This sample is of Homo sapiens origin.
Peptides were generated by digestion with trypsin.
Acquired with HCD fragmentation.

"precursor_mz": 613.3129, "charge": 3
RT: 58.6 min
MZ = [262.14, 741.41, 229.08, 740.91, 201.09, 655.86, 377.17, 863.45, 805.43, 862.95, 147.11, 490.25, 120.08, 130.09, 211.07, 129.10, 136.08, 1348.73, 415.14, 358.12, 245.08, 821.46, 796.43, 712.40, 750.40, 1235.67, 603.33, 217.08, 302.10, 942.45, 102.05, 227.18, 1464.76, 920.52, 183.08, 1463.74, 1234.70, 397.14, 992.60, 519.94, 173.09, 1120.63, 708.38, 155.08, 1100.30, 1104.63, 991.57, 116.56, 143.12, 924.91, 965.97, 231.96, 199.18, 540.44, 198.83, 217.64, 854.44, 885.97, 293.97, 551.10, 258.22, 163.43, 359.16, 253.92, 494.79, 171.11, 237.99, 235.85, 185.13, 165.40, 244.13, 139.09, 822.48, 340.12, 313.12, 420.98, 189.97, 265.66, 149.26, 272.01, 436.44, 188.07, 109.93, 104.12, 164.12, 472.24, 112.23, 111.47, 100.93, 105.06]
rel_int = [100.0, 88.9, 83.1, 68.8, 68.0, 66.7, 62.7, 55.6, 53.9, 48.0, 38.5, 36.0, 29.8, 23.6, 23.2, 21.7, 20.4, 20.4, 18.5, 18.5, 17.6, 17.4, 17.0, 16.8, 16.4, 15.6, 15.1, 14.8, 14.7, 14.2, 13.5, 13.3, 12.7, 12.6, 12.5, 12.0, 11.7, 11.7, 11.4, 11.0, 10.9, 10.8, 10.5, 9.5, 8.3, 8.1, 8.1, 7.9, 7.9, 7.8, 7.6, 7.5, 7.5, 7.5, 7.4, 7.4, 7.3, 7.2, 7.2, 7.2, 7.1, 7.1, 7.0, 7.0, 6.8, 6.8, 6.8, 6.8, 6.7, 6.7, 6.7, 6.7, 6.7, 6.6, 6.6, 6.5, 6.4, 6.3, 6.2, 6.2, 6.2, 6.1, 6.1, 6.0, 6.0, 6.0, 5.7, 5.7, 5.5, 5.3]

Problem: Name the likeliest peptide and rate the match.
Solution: [Acetyl]-ADEGISFRGLFIIDDK
Chance of being right: 0.99

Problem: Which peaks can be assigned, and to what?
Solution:
- 147.11: y1
- 262.14: y2
- 377.17: y3
- 490.25: y4
- 603.33: y5
- 750.40: y6
- 920.52: y8
- 655.86: y11++
- 712.40: y12++
- 740.91: y13++
- 805.43: y14++
- 862.95: y15++
- 229.08: b2
- 358.12: b3
- 415.14: b4
- 129.10: y1-H2O
- 130.09: y1-NH3
- 244.13: y2-H2O
- 359.16: y3-H2O
- 472.24: y4-H2O
- 796.43: y14-H2O++
- 854.44: y15-NH3++
- 211.07: b2-H2O
- 340.12: b3-H2O
- 397.14: b4-H2O
- 201.09: a2
- 143.12: internal GI-CO
- 171.11: internal GI
- 199.18: internal II-CO
- 217.08: internal DE-CO
- 227.18: internal II
- 245.08: internal DE
- 302.10: internal DEG
- 102.05: imm. E
- 120.08: imm. F
- 741.41: y13++ isotope
- 863.45: y15++ isotope

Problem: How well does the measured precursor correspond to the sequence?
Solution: The calculated m/z comes out at 613.3159, for an error of -4.8 ppm.

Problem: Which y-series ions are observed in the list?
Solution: y1, y2, y3, y4, y5, y6, y8, y11, y12, y13, y14 and y15.

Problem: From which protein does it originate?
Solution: Peroxiredoxin-1 (PRDX1, Q06830), residues 121 to 136.

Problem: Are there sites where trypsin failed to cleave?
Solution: n = 1; after R8.